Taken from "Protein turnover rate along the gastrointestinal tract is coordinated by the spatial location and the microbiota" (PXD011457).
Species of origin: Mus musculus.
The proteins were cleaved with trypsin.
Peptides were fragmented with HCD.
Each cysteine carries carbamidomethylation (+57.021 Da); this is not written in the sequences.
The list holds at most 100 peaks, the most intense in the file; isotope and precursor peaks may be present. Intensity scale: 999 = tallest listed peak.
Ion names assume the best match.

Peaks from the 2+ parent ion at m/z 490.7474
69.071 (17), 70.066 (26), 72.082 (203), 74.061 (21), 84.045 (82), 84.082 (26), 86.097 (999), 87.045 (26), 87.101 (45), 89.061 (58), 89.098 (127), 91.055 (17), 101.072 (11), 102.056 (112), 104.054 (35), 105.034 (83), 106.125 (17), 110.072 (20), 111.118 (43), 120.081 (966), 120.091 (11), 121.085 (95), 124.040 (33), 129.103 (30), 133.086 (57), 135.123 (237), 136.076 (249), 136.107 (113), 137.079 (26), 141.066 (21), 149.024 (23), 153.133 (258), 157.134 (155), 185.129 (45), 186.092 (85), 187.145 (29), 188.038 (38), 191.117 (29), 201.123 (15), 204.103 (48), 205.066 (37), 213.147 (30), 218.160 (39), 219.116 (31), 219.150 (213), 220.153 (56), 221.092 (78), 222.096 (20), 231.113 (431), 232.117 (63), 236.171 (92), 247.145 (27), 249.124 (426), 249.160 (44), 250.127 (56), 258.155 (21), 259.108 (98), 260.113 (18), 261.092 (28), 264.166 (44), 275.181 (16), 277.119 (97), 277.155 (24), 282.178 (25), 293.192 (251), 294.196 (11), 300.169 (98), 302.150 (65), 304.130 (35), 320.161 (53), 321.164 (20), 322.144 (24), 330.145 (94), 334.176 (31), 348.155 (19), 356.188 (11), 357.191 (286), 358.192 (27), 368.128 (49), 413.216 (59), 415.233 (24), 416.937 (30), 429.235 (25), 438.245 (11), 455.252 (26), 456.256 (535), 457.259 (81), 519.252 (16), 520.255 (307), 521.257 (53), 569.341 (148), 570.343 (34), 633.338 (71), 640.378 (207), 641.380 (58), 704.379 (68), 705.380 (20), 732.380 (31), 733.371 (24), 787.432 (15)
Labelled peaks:
y1 +K[+6.0201] 153.13
y2 +M[+15.9949] 300.17
y3 +G 357.19
y4 +Y 520.26
y5 +L 633.34
y6 +A 704.38
b2 +EF 277.12
b3 +A 348.16
y1-H2O 135.12
y1-NH3 136.11
y2-CH4SO 236.17
y3-CH4SO 293.19
y4-CH4SO 456.26
y5-CH4SO 569.34
y6-CH4SO 640.38
b2-H2O 259.11
b3-H2O 330.15
a1 102.06
a2 249.12
a3 320.16
internal-AL-CO 157.13
internal-AL 185.13
internal-GM[+15.9949] 205.07
internal-YG 221.09
internal-LY-CO 249.16
internal-LY 277.16
internal-LYG 334.18
internal-YGM[+15.9949] 368.13
imm. E-H2O 84.05
imm. L/I 86.10
imm. M 104.05
imm. F 120.08
imm. Y 136.08
imm. L/I iso1 87.10
imm. F iso1 121.09
imm. Y iso1 137.08
internal-YG iso1 222.10
a2 iso1 250.13
b2-H2O iso1 260.11
y3-CH4SO iso1 294.20
a3 iso1 321.16
y3 iso1 358.19
y4-CH4SO iso1 457.26
y4 iso1 521.26
y5-CH4SO iso1 570.34
y6-CH4SO iso1 641.38
y6 iso1 705.38
Putative peptide: EFALYGM[+15.9949]K[+6.0201]
Chance of being right: 99%
Theoretical neutral mass: 979.4780 Da
Share of listed intensity explained: 73%
Bonds covered: 6 of 7
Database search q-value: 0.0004
Organism: Mus musculus
Observed mass: 979.480 Da
Residues the ladder does not order: E1-F2